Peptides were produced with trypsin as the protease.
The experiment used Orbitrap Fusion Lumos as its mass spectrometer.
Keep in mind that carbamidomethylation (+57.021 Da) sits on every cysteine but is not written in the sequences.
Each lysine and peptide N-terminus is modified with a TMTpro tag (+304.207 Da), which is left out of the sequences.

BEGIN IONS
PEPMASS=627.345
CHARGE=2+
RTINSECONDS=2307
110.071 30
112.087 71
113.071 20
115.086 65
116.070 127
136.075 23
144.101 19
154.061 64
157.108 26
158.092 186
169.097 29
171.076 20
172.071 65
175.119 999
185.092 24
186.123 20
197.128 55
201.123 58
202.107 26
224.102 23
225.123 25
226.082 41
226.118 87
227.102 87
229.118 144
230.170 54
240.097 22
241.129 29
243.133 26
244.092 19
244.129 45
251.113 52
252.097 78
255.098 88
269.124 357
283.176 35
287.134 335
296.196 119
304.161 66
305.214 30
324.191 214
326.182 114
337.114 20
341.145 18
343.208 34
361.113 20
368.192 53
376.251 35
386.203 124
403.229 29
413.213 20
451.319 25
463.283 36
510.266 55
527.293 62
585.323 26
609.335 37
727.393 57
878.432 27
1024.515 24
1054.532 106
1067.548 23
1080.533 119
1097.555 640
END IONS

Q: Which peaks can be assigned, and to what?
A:
175.12  y1+ +R
343.21  y3+ +PA
527.29  y5+ +PS
878.43  y8+ +SYT
376.25  b1+ +A
463.28  b2+ +S
727.39  b4+ +YT
157.11  y1-H2O+
158.09  y1-NH3+
326.18  y3-NH3+
413.21  y4-NH3+
510.27  y5-NH3+
112.09  imm(R-NH3)
136.08  imm(Y)
305.21  tag ion

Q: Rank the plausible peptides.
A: ASYTPSPAR
Match confidence: probable, 95%

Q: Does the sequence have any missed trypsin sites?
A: No, none.

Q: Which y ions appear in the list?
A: y1, y3, y5 and y8.